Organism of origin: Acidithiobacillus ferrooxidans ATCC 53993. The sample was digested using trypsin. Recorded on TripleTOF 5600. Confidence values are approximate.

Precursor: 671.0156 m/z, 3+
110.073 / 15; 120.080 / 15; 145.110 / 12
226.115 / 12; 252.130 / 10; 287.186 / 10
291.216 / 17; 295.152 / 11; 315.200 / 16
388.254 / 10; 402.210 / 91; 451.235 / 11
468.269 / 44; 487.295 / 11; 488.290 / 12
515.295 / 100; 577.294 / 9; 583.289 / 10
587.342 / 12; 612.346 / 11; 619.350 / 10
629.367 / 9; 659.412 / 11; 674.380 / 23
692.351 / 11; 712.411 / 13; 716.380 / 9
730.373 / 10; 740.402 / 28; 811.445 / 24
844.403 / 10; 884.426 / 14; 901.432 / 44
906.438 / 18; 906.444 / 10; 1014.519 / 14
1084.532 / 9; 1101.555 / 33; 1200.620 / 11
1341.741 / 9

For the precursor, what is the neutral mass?
By the relation M = (m/z − 1.00728) × 3, M is 2010.025 Da.

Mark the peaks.
110.073	immonium H
120.080	immonium F
145.110	intact tag
287.186	b2
295.152	y2-NH3
402.210	b3
451.235	y4-NH3
468.269	y4
515.295	b4
583.289	y5
612.346	b5
712.411	a6
730.373	y6
740.402	b6
811.445	b7
844.403	y7
901.432	y8
1014.519	y9
1084.532	y10-NH3
1101.555	y10
1200.620	y11

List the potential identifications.
(+144.10)-AADLPQAVSIGNFDGVHR
Confidence: 0.99
Other possibilities: nothing close